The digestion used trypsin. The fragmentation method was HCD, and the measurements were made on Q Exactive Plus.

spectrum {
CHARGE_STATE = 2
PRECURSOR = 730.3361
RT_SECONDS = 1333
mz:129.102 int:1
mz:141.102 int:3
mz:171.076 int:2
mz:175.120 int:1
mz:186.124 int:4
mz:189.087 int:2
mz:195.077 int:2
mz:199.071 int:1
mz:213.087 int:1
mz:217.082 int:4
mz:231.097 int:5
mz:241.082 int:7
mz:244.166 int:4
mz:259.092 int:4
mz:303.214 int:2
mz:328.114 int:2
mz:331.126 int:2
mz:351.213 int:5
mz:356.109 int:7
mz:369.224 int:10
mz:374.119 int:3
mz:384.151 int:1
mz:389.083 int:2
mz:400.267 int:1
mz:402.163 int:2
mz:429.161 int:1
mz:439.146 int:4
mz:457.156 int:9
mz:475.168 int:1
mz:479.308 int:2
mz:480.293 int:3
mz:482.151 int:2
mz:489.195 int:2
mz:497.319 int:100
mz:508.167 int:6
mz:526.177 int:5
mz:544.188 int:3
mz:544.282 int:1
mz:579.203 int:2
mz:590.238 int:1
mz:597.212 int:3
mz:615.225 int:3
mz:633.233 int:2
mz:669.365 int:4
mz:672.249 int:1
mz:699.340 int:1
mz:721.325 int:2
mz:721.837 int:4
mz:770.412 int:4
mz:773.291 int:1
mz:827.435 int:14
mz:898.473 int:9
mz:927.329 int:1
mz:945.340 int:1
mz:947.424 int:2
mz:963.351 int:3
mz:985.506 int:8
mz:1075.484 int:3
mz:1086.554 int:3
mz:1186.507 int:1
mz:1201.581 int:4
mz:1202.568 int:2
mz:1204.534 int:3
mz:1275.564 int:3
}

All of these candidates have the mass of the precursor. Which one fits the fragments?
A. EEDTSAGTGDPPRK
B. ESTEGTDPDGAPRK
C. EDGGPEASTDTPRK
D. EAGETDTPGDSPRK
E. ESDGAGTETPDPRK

A, that is, EEDTSAGTGDPPRK. Looking at matched b and y ions, we get 15 for A, 3 for B, 2 for C, 3 for D and 3 for E.

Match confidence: 0.99
Interpreted peaks: y1-H2O at 129.102, internal TS-H2O at 171.076, internal TS at 189.087, internal DT-H2O at 199.071, internal DP at 213.087, internal DT at 217.082, a2 at 231.097, b2-H2O at 241.082, b2 at 259.092, y2 at 303.214, internal GTGD at 331.126, internal PPR at 351.213, b3-H2O at 356.109, b3 at 374.119, y3 at 400.267, b4-H2O at 457.156, b4 at 475.168, y4-H2O at 479.308, y4-NH3 at 480.293, y4 at 497.319, b5-H2O at 544.188, b6-H2O at 615.225, b6 at 633.233, y6 at 669.365, b7-H2O at 672.249, parent-H2O²⁺ at 721.325, y7 at 770.412, b8-H2O at 773.291, y8 at 827.435, y9 at 898.473, b10-H2O at 945.340, b10 at 963.351, y10 at 985.506, y11 at 1086.554, y12 at 1201.581